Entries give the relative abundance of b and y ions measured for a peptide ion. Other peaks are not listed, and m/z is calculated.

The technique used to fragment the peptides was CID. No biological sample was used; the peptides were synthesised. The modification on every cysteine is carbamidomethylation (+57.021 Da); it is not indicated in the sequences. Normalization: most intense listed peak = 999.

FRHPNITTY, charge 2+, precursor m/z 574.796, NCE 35
182.08/70 <y1>
283.13/290 <y2>
304.18/210 <b2>
326.67/120 <b5 2+>
383.21/220 <b6 2+>
384.18/150 <y3>
423.21/30 <y7 2+>
433.74/330 <b7 2+>
441.24/380 <b3>
484.26/999 <b8 2+>
497.26/30 <y4>
501.26/20 <y8 2+>
538.29/30 <b4>
611.30/10 <y5>
652.33/150 <b5>
708.36/300 <y6>
765.42/669 <b6>
845.42/170 <y7>
866.46/360 <b7>
967.51/60 <b8>

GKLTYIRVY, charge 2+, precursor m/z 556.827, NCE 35
182.08/10 <y1>
186.12/210 <b2>
281.15/260 <y2>
282.16/60 <b5 2+>
299.21/170 <b3>
338.71/10 <b6 2+>
357.20/20 <y5 2+>
400.26/110 <b4>
407.73/20 <y6 2+>
416.76/80 <b7 2+>
437.25/170 <y3>
464.27/20 <y7 2+>
466.29/430 <b8 2+>
528.32/110 <y8 2+>
550.33/160 <y4>
563.32/60 <b5>
676.40/100 <b6>
713.40/480 <y5>
814.45/949 <y6>
832.50/80 <b7>
927.53/999 <y7>
931.57/30 <b8>

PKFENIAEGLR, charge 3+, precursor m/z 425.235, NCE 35
173.12/30 <y3 2+>
175.12/80 <y1>
187.12/10 <b3 2+>
226.15/30 <b2>
273.16/130 <y5 2+>
288.20/40 <y2>
308.66/20 <b5 2+>
329.70/40 <y6 2+>
345.22/420 <y3>
365.20/370 <b6 2+>
373.22/40 <b3>
386.72/170 <y7 2+>
400.72/240 <b7 2+>
451.24/30 <y8 2+>
465.24/100 <b8 2+>
474.27/999 <y4>
493.75/30 <b9 2+>
502.27/80 <b4>
524.77/30 <y9 2+>
545.30/839 <y5>
588.82/30 <y10 2+>
616.31/70 <b5>
658.39/20 <y6>
729.39/90 <b6>
800.43/20 <b7>

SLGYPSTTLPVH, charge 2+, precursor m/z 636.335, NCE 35
201.12/150 <b2>
258.14/390 <b3>
334.19/10 <y6 2+>
352.20/250 <y3>
377.71/20 <y7 2+>
421.21/619 <b4>
426.23/420 <y8 2+>
465.28/80 <y4>
507.77/160 <y9 2+>
518.26/60 <b5>
536.28/90 <y10 2+>
566.33/80 <y5>
592.82/10 <y11 2+>
605.29/30 <b6>
667.38/70 <y6>
706.34/20 <b7>
754.41/120 <y7>
807.39/30 <b8>
851.46/999 <y8>
920.47/90 <b9>
1014.53/40 <y9>
1071.55/330 <y10>
1116.59/40 <b11>

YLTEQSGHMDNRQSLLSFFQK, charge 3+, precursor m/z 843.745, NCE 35
275.17/10 <y2>
277.15/40 <b2>
378.20/40 <b3>
422.24/40 <y3>
485.27/30 <y8 2+>
507.24/20 <b4>
569.31/40 <y4>
581.75/10 <b10 2+>
627.35/30 <y10 2+>
635.30/30 <b5>
638.77/30 <b11 2+>
656.34/110 <y5>
684.38/989 <y11 2+>
716.82/50 <b12 2+>
722.34/30 <b6>
741.89/140 <y12 2+>
769.42/110 <y6>
779.36/60 <b7>
780.85/60 <b13 2+>
807.41/170 <y13 2+>
824.36/90 <b14 2+>
875.94/170 <y14 2+>
880.90/90 <b15 2+>
882.51/50 <y7>
904.45/310 <y15 2+>
916.42/70 <b8>
937.45/110 <b16 2+>
947.97/500 <y16 2+>
969.54/20 <y8>
980.96/70 <b17 2+>
1011.99/260 <y17 2+>
1047.46/40 <b9>
1054.50/150 <b18 2+>
1076.52/300 <y18 2+>
1097.60/40 <y9>
1127.04/999 <y19 2+>
1128.03/440 <b19 2+>
1162.48/370 <b10>
1183.58/110 <y20 2+>
1192.06/190 <b20 2+>
1276.53/20 <b11>
1367.74/20 <y11>

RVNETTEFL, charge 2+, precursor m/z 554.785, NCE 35
279.17/340 <y2>
370.22/10 <b3>
408.21/40 <y3>
415.70/70 <b7 2+>
489.24/999 <b8 2+>
499.26/60 <b4>
509.26/40 <y4>
600.31/70 <b5>
610.31/40 <y5>
701.36/80 <b6>
830.40/779 <b7>
977.47/240 <b8>

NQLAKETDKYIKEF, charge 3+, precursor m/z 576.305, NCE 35
243.11/130 <b2>
295.13/19 <y2>
342.69/19 <b6 2+>
350.19/55 <y5 2+>
356.19/92 <b3>
414.24/111 <y6 2+>
423.22/74 <y3>
427.23/37 <b4>
450.72/37 <b8 2+>
471.75/92 <y7 2+>
514.77/222 <b9 2+>
522.27/111 <y8 2+>
536.31/111 <y4>
555.32/74 <b5>
586.80/55 <y9 2+>
596.30/111 <b10 2+>
650.84/74 <y10 2+>
652.85/55 <b11 2+>
684.37/74 <b6>
686.36/426 <y11 2+>
699.37/166 <y5>
716.89/130 <b12 2+>
742.90/999 <y12 2+>
781.41/148 <b13 2+>
785.42/74 <b7>
806.93/37 <y13 2+>
827.47/55 <y6>
900.44/92 <b8>
942.49/19 <y7>

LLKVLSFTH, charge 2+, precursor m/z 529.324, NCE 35
156.08/60 <y1>
227.18/70 <b2>
227.67/10 <b4 2+>
257.12/60 <y2>
355.27/100 <b3>
404.19/70 <y3>
416.24/999 <y7 2+>
454.34/440 <b4>
472.78/210 <y8 2+>
491.22/400 <y4>
567.42/230 <b5>
604.31/619 <y5>
654.45/50 <b6>
703.38/649 <y6>
801.52/40 <b7>
831.47/290 <y7>
902.57/120 <b8>
944.56/10 <y8>

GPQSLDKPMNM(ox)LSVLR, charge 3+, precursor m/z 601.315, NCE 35
175.12/10 <y1>
283.14/40 <b3>
288.20/30 <y2>
367.72/20 <y6 2+>
370.17/70 <b4>
387.27/50 <y3>
424.74/60 <y7 2+>
474.30/270 <y4>
483.26/190 <b5>
490.26/20 <y8 2+>
534.76/20 <b10 2+>
538.78/260 <y9 2+>
587.39/190 <y5>
602.83/10 <y10 2+>
608.28/40 <b11 2+>
660.34/949 <y11 2+>
664.82/50 <b12 2+>
708.34/60 <b13 2+>
716.89/619 <y12 2+>
726.38/50 <b7>
734.42/60 <y6>
757.87/10 <b14 2+>
760.40/999 <y13 2+>
814.41/20 <b15 2+>
824.43/200 <y14 2+>
848.47/50 <y7>
954.47/30 <b9>
979.51/10 <y8>
1068.51/20 <b10>
1076.56/70 <y9>

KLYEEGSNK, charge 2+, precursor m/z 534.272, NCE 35
242.19/91 <b2>
261.16/45 <y2>
332.17/11 <b5 2+>
348.19/34 <y3>
404.20/11 <b7 2+>
405.21/261 <y4>
413.68/79 <y7 2+>
461.22/170 <b8 2+>
470.22/704 <y8 2+>
534.25/23 <y5>
663.33/420 <b5>
720.36/57 <b6>
807.39/57 <b7>
826.36/999 <y7>
921.43/159 <b8>
939.44/726 <y8>

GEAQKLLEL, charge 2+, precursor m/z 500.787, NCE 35
187.07/130 <b2>
258.11/90 <b3>
261.14/270 <y2>
314.18/20 <b6 2+>
370.72/60 <b7 2+>
372.24/20 <y6 2+>
374.23/130 <y3>
386.17/180 <b4>
407.76/340 <y7 2+>
435.24/859 <b8 2+>
487.31/140 <y4>
514.26/60 <b5>
615.41/180 <y5>
627.35/170 <b6>
740.43/999 <b7>
743.47/130 <y6>
814.50/250 <y7>
869.47/709 <b8>

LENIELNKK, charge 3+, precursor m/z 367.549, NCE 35
147.11/30 <y1>
243.13/160 <b2>
251.67/90 <y4 2+>
316.19/10 <y5 2+>
357.18/50 <b3>
372.73/20 <y6 2+>
389.25/50 <y3>
429.76/999 <y7 2+>
470.26/60 <b4>
477.77/30 <b8 2+>
494.28/689 <y8 2+>
502.33/190 <y4>
599.30/30 <b5>
631.38/70 <y5>